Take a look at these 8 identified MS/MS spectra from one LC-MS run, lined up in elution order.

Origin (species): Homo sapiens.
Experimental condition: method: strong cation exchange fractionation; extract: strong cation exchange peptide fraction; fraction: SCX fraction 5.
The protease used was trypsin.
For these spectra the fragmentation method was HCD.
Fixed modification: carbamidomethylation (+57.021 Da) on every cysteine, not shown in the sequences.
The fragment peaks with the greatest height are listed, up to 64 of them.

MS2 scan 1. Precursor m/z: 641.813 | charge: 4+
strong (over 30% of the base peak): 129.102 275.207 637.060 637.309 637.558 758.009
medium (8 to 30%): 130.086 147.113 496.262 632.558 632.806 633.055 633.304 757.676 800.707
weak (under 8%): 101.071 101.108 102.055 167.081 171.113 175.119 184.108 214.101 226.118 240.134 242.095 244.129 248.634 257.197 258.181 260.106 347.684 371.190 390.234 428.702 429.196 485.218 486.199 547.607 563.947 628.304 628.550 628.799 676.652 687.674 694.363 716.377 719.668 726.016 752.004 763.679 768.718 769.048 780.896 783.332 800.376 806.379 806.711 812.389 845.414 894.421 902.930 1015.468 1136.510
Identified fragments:
101.071 a1
101.108 immonium K
102.055 immonium E
129.102 y1-18
130.086 y1-17
147.113 y1
242.095 b2-18
244.129 internal KD
257.197 y2-18
258.181 y2-17
260.106 b2
275.207 y2
371.190 b6-18^2
390.234 y3
428.702 b7-18^2
429.196 b7-17^2
485.218 b4-18
486.199 b4-17
563.947 y13^3
637.060 precursor-18^4
637.309 precursor-17^4
637.558 precursor-17^4 isotope
687.674 y16^3
716.377 y11^2
726.016 y17^3
763.679 b18^3
768.718 y18^3
769.048 y18^3 isotope
780.896 y12^2
806.379 b19^3
806.711 b19^3 isotope
812.389 y19^3
845.414 y13^2
894.421 y14-17^2
902.930 y14^2
1136.510 b18-17^2
Suggested sequence: QMKDKQDEEQRLKEEEEDKK at M+1
Conf.: fairly confident
Explained intensity: 68%; Cleavages seen: 11 of 19

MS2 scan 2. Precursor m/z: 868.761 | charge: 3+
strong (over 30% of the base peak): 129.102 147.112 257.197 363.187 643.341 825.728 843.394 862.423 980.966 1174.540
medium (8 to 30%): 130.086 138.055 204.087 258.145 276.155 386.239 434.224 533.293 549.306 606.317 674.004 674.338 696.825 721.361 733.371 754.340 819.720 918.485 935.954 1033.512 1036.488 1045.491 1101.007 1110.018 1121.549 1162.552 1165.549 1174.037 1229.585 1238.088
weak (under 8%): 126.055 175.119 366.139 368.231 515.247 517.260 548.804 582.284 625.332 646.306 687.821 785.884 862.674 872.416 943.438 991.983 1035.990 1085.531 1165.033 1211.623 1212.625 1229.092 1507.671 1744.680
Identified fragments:
129.102 b2^2
130.086 y1-17
147.112 y1
257.197 b2
258.145 y2-18
276.155 y2
363.187 y3
368.231 b3-18
386.239 b3
434.224 y4
515.247 internal KEQE
517.260 y10^2
533.293 y5
548.804 b9^2
549.306 b9^2 isotope
606.317 b10^2
625.332 b5-18
643.341 b5
646.306 y12^2
687.821 y13-18^2
696.825 y13^2
721.361 b12^2
733.371 y7
754.340 y14^2
785.884 b13^2
825.728 y22^3
843.394 b14^2
862.423 precursor-18^3
918.485 y9
935.954 b16^2
980.966 y18^2
1033.512 y10
1035.990 b18^2
1036.488 y19-18^2
1045.491 y19^2
1085.531 b19^2
1101.007 y20-17^2
1162.552 y11
1165.033 y21-18^2
1174.037 y21^2
1174.540 y21^2 isotope
1211.623 b10
1212.625 b10 isotope
1229.092 b22^2
1229.585 y22-17^2
1238.088 y22^2
1507.671 y14
Suggested sequence: KKEQEPEKVDTEEDGKAEVASEK at M+1
Conf.: fairly confident
Explained intensity: 85%; Cleavages seen: 17 of 22

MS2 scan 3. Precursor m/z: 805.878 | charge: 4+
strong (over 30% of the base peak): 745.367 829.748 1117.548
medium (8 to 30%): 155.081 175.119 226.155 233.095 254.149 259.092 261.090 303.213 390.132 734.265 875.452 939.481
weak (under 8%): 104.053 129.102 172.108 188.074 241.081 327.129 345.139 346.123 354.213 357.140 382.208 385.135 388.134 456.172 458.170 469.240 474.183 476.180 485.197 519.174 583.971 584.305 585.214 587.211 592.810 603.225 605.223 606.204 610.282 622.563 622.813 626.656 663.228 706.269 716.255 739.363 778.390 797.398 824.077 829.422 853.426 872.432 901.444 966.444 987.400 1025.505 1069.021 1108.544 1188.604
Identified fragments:
104.053 immonium M
155.081 internal PG
175.119 y1
226.155 internal PK
233.095 a2
241.081 internal EE-18
254.149 internal PGV
259.092 internal EE
261.090 b2
303.213 y2
345.139 internal ESGA
346.123 internal EES
357.140 internal PSGN(deam)
388.134 internal EEE
390.132 b3
469.240 internal PKGEG
485.197 internal PSGN(deam)GA
519.174 b4
583.971 y16^3
584.305 y16^3 isotope
592.810 y10^2
606.204 b5
626.656 y18^3
663.228 b6
706.269 a7
716.255 b7-18
734.265 b7
745.367 y22^3
778.390 y23^3
797.398 y24^3
829.748 y25^3
853.426 y26^3
872.432 y27^3
875.452 y16^2
901.444 y28^3
939.481 y18^2
987.400 b10
1025.505 y20^2
1069.021 y21^2
1108.544 y22-18^2
1117.548 y22^2
Suggested sequence: MEEESGAPGVPSGN(deam)GAPGPKGEGERPAQNEKR
Conf.: confident
Explained intensity: 86%; Cleavages seen: 16 of 31

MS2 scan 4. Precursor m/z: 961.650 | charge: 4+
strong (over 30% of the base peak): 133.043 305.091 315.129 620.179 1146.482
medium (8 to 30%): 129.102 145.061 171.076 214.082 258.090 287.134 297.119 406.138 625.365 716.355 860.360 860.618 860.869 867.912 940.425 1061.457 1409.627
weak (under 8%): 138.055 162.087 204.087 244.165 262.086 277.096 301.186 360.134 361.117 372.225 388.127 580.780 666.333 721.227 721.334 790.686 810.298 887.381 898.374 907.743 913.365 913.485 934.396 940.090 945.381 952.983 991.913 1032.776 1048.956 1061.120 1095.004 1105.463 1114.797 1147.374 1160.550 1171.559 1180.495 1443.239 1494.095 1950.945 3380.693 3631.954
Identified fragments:
129.102 y1-18
133.043 immonium C(cam)
145.061 b2
244.165 y2
277.096 a3
301.186 y3
305.091 b3
372.225 y4
388.127 b4-18
406.138 b4
580.780 y11^2
620.179 internal PCSCD
625.365 y7
716.355 y14^2
907.743 y25^3
913.485 y9
940.090 y26^3
940.425 y26^3 isotope
1105.463 y20^2
1146.482 y31^3
1160.550 y11
1409.627 y26^2
Suggested sequence: SGCTPCSCDPQGAVRDDCEQMTGLCSCKPGVAGPK at M+1
Conf.: fairly confident
Explained intensity: 42%; Cleavages seen: 13 of 34

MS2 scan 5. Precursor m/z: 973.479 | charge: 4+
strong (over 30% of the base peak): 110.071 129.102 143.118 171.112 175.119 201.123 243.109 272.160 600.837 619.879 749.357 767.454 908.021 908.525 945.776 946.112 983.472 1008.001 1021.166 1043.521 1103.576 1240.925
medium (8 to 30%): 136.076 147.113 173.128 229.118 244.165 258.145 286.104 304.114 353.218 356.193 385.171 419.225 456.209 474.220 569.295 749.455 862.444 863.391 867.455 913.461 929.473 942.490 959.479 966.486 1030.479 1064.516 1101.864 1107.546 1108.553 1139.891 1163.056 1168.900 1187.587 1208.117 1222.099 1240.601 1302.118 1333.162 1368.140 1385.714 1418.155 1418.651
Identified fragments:
143.118 a2
171.112 b2
173.128 internal VT-28
175.119 y1
201.123 internal VT
243.109 internal NQ
244.165 a3
258.145 internal KE
272.160 b3
286.104 internal TDS-18
304.114 internal TDS
356.193 internal INQ
456.209 b5-18
474.220 b5
569.295 b6-18
600.837 y10^2
942.490 b9
945.776 y24^3
946.112 y24^3 isotope
959.479 y16^2
983.472 y25^3
1008.001 y17^2
1021.166 y26^3
1043.521 y18^2
1101.864 y28^3
1107.546 y19^2
1163.056 y20-17^2
1222.099 y21^2
1240.601 y32^3
1240.925 y32^3 isotope
1302.118 y22^2
1418.155 y24^2
1418.651 y24^2 isotope
Suggested sequence: AVTDSINQLITMCTQQAPGQKECDNALRELETVR at M+1
Conf.: fairly confident
Explained intensity: 58%; Cleavages seen: 15 of 33

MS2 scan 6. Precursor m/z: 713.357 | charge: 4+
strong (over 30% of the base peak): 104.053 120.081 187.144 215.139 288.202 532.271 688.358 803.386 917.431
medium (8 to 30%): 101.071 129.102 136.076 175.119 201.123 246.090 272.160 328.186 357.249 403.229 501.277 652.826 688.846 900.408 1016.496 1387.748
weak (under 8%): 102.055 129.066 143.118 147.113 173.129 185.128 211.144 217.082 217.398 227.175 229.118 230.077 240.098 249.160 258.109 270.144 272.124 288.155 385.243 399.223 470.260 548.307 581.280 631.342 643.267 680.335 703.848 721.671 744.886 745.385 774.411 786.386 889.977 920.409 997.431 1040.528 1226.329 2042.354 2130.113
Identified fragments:
101.071 immonium Q
102.055 immonium E
104.053 immonium M
136.076 immonium Y
175.119 y1
185.128 internal AL
187.144 a2
201.123 internal VE-28
215.139 b2
229.118 internal VE
230.077 internal ND
240.098 internal QE-18
258.109 internal QE
272.124 internal EAA
272.160 b3
288.202 y2
328.186 internal LVD
357.249 a4
385.243 b4
399.223 internal ALVD
403.229 y3
532.271 y4
548.307 b5
631.342 y5
652.826 b12^2
688.358 y6
744.886 b14^2
745.385 b14^2 isotope
803.386 y7
900.408 y8-17
917.431 y8
1016.496 y9
Suggested sequence: TLGLYGKDQQEAALVDMVNDGVEDLR at M+1
Conf.: fairly confident
Explained intensity: 75%; Cleavages seen: 15 of 25

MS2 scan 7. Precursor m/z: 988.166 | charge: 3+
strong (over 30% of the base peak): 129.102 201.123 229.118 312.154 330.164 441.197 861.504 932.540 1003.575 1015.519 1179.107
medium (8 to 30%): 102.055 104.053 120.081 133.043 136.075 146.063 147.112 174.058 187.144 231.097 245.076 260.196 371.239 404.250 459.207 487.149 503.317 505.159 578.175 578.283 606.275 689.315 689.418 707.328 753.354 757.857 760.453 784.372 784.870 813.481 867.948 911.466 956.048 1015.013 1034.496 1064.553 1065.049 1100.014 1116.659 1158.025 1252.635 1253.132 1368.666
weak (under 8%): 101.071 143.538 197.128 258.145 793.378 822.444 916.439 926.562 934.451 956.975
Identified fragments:
101.071 immonium Q
102.055 immonium E
120.081 immonium F
129.102 y1-18
133.043 immonium C(cam)
147.112 y1
201.123 a2
229.118 b2
231.097 internal TE
258.145 y2-18
312.154 b3-18
330.164 b3
404.250 y3
441.197 b4-18
459.207 b4
503.317 y4
578.283 a5
606.275 b5
689.315 b6-18
689.418 y6
707.328 b6
757.857 b13^2
760.453 y7
784.372 b14-18^2
784.870 b14-17^2
793.378 b14^2
861.504 y8
916.439 b8-18
932.540 y9
934.451 b8
956.975 y18-17^2
1003.575 y10
1015.013 y19^2
1015.519 y19^2 isotope
1064.553 y20^2
1116.659 y11
1179.107 y22^2
1252.635 y23^2
1253.132 y23^2 isotope
Suggested sequence: DLTEFTQVVQHDTACTIAATASVVKEK
Conf.: confident
Explained intensity: 71%; Cleavages seen: 18 of 26

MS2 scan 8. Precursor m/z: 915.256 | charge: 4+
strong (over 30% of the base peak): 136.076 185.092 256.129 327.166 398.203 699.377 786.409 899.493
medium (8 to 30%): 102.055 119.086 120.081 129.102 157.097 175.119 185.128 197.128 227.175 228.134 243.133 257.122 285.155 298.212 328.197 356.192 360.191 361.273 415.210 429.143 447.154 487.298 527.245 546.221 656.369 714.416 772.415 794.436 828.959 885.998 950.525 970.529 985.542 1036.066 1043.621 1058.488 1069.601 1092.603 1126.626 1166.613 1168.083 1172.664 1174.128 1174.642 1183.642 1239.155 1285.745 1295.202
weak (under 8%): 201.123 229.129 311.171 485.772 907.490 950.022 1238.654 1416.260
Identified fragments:
102.055 immonium E
129.102 a2
136.076 immonium Y
157.097 b2
175.119 y1
228.134 b3
257.122 internal NAA
285.155 b4
328.197 a5
356.192 b5
360.191 internal PVY
699.377 y13-17^2
772.415 y14^2
828.959 y15^2
899.493 b10
950.022 y17^2
950.525 y17^2 isotope
970.529 b11
985.542 y18^2
1036.066 y19^2
1069.601 b12
1092.603 y20^2
1174.128 y21^2
1238.654 y22^2
1239.155 y22^2 isotope
1295.202 y23^2
Suggested sequence: VGAGAPVYLAAVLEYLTAEILELAGNAARDNKKTR
Conf.: fairly confident
Explained intensity: 39%; Cleavages seen: 16 of 34